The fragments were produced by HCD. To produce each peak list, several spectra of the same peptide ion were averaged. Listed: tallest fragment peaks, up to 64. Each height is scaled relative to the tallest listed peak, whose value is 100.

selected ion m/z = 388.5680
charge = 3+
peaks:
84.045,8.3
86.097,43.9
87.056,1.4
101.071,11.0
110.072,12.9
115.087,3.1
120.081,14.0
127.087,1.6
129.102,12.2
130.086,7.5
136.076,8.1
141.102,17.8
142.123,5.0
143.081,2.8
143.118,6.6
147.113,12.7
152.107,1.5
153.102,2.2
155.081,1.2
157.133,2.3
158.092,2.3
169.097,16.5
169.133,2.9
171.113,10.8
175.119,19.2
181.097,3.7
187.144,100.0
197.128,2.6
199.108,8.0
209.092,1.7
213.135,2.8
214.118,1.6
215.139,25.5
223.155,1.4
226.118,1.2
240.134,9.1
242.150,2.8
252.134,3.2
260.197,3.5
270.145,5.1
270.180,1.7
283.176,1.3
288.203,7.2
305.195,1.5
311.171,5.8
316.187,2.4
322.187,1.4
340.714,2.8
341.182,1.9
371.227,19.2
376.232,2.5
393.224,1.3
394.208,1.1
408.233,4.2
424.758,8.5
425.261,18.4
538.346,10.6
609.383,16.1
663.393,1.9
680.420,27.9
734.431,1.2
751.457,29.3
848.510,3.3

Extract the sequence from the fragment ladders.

The neutral mass is 1162.682 Da for the 3+ precursor at m/z 388.5680.

Stepping through the y ions from the C-terminus, beginning from water plus a proton (19.018):
y1 175.119: +156.101 = R
y2 288.203: +113.084 = L/I
y3 425.261: +137.058 = H
y4 538.346: +113.085 = L/I
y5 609.383: +71.037 = A
y6 680.420: +71.037 = A
y7 751.457: +71.037 = A
y8 848.510: +97.053 = P
Delta mass, final y ion to intact peptide (MH+): 315.18 = an open gap

b series, read from the N-terminus, starting from a proton (1.007):
b2 215.139: +214.132 = a gap (could be L/I + T, in either order)
b3 316.187: +101.048 = T

Putting the steps together: [214.132]TPAAALHLR. This is not a full sequence. Each L may be isoleucine.

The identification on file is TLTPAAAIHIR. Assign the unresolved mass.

- TL: calculated 214.132, observed 214.132
Total: 1162.682 Da calculated, 1162.682 Da from the precursor.

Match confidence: 99%
Assignments: 187.14 [a2] | 86.10 [imm L/I] | 751.46 [y7] | 680.42 [y6] | 215.14 [b2] | 175.12 [y1] | 425.26 [y3] | 141.10 [internal PA-CO] | 169.10 [internal PA] | 609.38 [y5] | 110.07 [imm H] | 171.11 [internal TP-CO] | 538.35 [y4] | 240.13 [internal PAA] | 424.76 [y8++] | 199.11 [internal TP] | 288.20 [y2] | 311.17 [internal PAAA] | 270.15 [internal TPA] | 408.23 [y3-NH3] | 181.10 [internal TP-H2O] | 848.51 [y8] | 252.13 [internal TPA-H2O] | 115.09 [internal AA-CO] | 340.71 [y6++] | 143.08 [internal AA] | 213.14 [y3++] | 197.13 [b2-H2O] | 376.23 [y7++] | 316.19 [b3] | 158.09 [y1-NH3] | 341.18 [internal TPAA] | 663.39 [y6-NH3] | 214.12 [internal AAA] | 305.20 [y5++] | 322.19 [internal AIH] | 393.22 [internal AAIH] | 734.43 [y7-NH3]